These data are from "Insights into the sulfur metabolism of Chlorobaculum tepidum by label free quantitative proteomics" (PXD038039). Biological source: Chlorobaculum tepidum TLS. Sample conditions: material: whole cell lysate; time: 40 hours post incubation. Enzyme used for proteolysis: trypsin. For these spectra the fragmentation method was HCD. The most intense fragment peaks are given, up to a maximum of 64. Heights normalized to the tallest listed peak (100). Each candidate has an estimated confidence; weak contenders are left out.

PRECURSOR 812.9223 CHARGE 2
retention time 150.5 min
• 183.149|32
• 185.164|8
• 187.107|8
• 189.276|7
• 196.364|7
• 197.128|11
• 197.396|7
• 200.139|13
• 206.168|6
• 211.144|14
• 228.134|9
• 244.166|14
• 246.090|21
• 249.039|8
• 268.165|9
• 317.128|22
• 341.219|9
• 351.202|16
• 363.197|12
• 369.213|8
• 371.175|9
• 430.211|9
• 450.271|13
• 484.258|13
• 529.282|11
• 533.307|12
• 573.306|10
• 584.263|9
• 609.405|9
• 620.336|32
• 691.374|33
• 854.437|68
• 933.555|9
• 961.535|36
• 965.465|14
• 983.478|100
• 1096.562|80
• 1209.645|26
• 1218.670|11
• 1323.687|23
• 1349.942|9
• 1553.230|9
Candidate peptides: {"VAMNLLEYASGISTR": 0.99}
Molecular formula: C70H117N19O23S
Theoretical neutral mass: 1623.8290 Da
Share of listed intensity explained: 63%
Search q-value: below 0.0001
From protein: Putative pyrophosphorylase ModD (modD, Q8KF78)
Protein positions: 96-110
Species: Chlorobaculum tepidum
Precursor neutral mass: 1623.830 Da
Order taken from the database: V1-M3, G11-I12, S13-R15
Fragment matches:
983.478 → y9
1096.562 → y10
854.437 → y8
691.374 → y7
620.336 → y6
1209.645 → y11
1323.687 → y12
317.128 → internal-AMN
246.090 → internal-MN
965.465 → y9-H2O
200.139 → internal-NL-CO
363.197 → y3
533.307 → y5
529.282 → b5
430.211 → internal-AMNL
341.219 → internal-NLL
228.134 → internal-NL